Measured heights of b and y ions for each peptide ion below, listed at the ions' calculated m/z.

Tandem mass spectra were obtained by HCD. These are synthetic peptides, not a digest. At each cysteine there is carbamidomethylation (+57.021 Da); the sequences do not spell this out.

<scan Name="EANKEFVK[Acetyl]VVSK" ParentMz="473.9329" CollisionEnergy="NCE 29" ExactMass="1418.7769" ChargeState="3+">
<mz>147.11 234.14 301.70 333.21 351.23 432.28 443.22 553.33 572.27 602.39 610.36 645.87 701.46 719.34 818.40 848.52 977.57</mz>
<intensity>200 480 130 430 110 500 20 30 20 1000 70 50 250 60 110 80 50</intensity>
<ion>"y1" "y2" "y5++" "y3" "y6++" "y4" "b4" "y9++" "b5" "y5" "y10++" "y11++" "y6" "b6" "b7" "y7" "y8"</ion>
</scan>

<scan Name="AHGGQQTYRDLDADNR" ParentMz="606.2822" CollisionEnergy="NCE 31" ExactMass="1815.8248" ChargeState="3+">
<mz>175.12 209.10 266.12 289.16 475.23 579.26 590.25 671.81 683.82 703.34 764.84 776.36 804.87 818.36 873.40</mz>
<intensity>30 410 40 350 100 10 10 40 20 20 80 90 1000 20 10</intensity>
<ion>"y1" "b2" "b3" "y2" "y4" "b6" "y5" "b12++" "y11++" "y6" "b14++" "y13++" "y14++" "y7" "y15++"</ion>
</scan>

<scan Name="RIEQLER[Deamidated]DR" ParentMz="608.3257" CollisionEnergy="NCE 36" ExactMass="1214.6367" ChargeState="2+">
<mz>175.12 270.19 290.15 385.21 399.24 447.23 527.29 576.27 640.38 689.36 769.42 817.42 926.51 946.46 1041.53 1059.54</mz>
<intensity>1000 40 210 10 200 50 130 10 160 20 390 40 40 20 130 60</intensity>
<ion>"y1" "b2" "y2" "b6++" "b3" "y3" "b4" "y4" "b5" "y5" "b6" "y6" "b7" "y7" "b8" "y8"</ion>
</scan>

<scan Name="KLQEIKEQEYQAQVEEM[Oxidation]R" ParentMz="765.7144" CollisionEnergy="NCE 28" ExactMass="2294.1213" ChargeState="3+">
<mz>242.19 322.15 370.24 451.20 499.29 563.81 580.24 612.37 645.34 679.31 709.37 740.47 744.89 807.37 808.92 842.39 858.45 878.40 898.93 963.45 987.49 1006.46 1027.48 1084.02 1126.61 1169.53 1289.67</mz>
<intensity>143 214 143 214 286 214 571 643 286 643 428 143 357 643 286 143 214 1000 143 214 143 428 286 357 143 286 143</intensity>
<ion>"b2" "y2" "b3" "y3" "b4" "b9++" "y4" "b5" "b10++" "y5" "b11++" "b6" "b12++" "y6" "b13++" "y13++" "b14++" "y7" "y14++" "y15++" "b16++" "y8" "y16++" "y17++" "b9" "y9" "b10"</ion>
</scan>

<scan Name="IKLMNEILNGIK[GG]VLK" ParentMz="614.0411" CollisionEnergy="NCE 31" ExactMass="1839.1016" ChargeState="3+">
<mz>147.11 242.19 260.20 357.75 359.27 365.20 443.28 499.82 563.82 600.35 601.40 714.49 729.40 771.51 842.48 885.55 955.56 998.64 1126.63</mz>
<intensity>250 30 120 40 60 90 130 80 60 70 400 120 720 540 1000 910 190 210 60</intensity>
<ion>"y1" "b2" "y2" "y5++" "y3" "b6++" "y7++" "y8++" "b10++" "b5" "y4" "y5" "b6" "y6" "b7" "y7" "b8" "y8" "b10"</ion>
</scan>

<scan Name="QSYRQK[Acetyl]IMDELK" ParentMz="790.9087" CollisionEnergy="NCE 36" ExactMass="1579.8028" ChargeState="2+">
<mz>147.11 260.20 389.24 417.22 504.27 596.79 635.31 663.32 833.43 946.51 1077.55 1192.58 1321.62 1434.70</mz>
<intensity>630 500 70 250 170 140 130 260 300 90 80 1000 590 90</intensity>
<ion>"y1" "y2" "y3" "b6++" "y4" "b9++" "y5" "b5" "b6" "b7" "b8" "b9" "b10" "b11"</ion>
</scan>

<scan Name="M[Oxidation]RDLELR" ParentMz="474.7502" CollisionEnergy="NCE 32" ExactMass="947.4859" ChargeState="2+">
<mz>175.12 288.20 401.23 417.25 419.17 530.33 532.25 645.36 661.30 774.38</mz>
<intensity>321 1000 62 62 74 198 37 247 383 74</intensity>
<ion>"y1" "y2" "y6++" "y3" "b3" "y4" "b4" "y5" "b5" "b6"</ion>
</scan>

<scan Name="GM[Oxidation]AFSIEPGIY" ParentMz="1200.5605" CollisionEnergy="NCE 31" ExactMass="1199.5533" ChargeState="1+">
<mz>182.08 205.06 276.10 295.17 352.19 423.17 449.24 510.20 578.28 623.29 752.33 906.40 1019.49</mz>
<intensity>50 190 490 110 40 110 1000 110 130 60 70 30 50</intensity>
<ion>"y1" "b2" "b3" "y2" "y3" "b4" "y4" "b5" "y5" "b6" "b7" "b9" "b10"</ion>
</scan>

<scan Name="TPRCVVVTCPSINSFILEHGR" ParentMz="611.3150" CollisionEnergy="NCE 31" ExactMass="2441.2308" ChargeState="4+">
<mz>175.12 199.11 232.14 258.12 306.17 307.66 357.19 369.20 406.73 457.25 479.76 498.24 510.59 515.24 536.78 593.32 610.32 611.33 614.31 629.31 636.84 685.36 713.38 724.41 765.38 812.44 815.90 865.44 871.48 913.49 958.51 1072.55 1185.64 1272.67 1369.72</mz>
<intensity>90 10 60 10 30 60 100 160 60 130 20 170 30 30 50 90 20 1000 200 20 70 740 350 160 120 200 40 30 110 80 130 220 40 40 90</intensity>
<ion>"y1" "b2" "y2" "b4++" "y5++" "b5++" "b6++" "y3" "b7++" "b8++" "y8++" "y4" "y13+++" "b4" "y9++" "y10++" "y16+++" "y5" "b5" "b11++" "y11++" "y12++" "b6" "y6" "y13++" "b7" "y14++" "y15++" "y7" "b8" "y8" "y9" "y10" "y11" "y12"</ion>
</scan>